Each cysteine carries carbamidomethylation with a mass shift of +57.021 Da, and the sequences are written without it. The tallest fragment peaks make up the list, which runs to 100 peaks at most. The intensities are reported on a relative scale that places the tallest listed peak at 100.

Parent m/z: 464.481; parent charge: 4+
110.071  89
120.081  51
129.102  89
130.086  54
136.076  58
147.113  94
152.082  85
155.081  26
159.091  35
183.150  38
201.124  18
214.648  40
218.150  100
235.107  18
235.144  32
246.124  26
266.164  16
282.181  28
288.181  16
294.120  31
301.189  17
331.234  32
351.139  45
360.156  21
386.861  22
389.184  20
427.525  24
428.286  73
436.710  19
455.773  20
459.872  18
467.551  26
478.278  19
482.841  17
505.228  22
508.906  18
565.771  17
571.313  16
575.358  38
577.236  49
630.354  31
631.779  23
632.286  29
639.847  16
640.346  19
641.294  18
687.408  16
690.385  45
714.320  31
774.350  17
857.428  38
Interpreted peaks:
y2 218.15
y1 147.11
y1-H2O 129.10
Imm-H 110.07
a1 152.08
y4 428.29
y1-NH3 130.09
Imm-F 120.08
b5 577.24
y6 690.39
b3 351.14
y4^2+ 214.65
y5 575.36
Imm-W 159.09
y3 331.23
b2 294.12
b11^2+ 714.32
b10-H2O^2+ M+1 632.29
int. PIA 282.18
int. GP 155.08
b10^3+ 427.53
b10-H2O^2+ 631.78
int. DFP 360.16
b9^3+ 389.18
y8^2+ 478.28
y10^2+ M+1 640.35
y2-NH3 201.12
b12^3+ 508.91
y10^2+ 639.85
y9^2+ 571.31
y5^2+ 288.18
int. HK 266.16
Suggested sequence: [Acetyl]-HNGPEHWHKDFPIAK
Est. probability: 99%
Elemental formula: C86H119N25O22; Bonds covered: 11 of 14; From protein: Carbonic anhydrase 2 (CA2, P00918); Residues: 10-24; Neutral mass: 1853.895 Da; Order taken from the database: H1-N2, P4-E5, H8-K9

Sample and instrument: Sampled organism(s): Homo sapiens. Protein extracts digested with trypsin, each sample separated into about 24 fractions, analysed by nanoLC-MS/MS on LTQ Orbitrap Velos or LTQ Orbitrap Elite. Peptides were generated by digestion with trypsin. Fragmentation type: HCD.